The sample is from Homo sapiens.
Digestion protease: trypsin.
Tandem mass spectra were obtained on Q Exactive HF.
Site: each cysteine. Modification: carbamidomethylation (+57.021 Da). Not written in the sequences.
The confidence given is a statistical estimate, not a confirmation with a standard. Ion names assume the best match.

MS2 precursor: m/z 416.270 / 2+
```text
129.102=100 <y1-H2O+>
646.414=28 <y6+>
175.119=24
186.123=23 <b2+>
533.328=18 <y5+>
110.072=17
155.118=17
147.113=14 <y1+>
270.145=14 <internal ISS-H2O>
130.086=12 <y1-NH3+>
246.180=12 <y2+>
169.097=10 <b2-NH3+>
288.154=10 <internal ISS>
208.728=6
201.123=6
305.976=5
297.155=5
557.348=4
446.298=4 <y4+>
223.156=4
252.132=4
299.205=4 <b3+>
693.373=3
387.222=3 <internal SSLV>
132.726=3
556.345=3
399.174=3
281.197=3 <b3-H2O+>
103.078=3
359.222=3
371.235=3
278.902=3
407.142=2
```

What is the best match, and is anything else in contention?
GKISSLVK, 99%

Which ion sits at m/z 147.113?
m/z 147.113 is y1+: the last residue (K), charge 1+.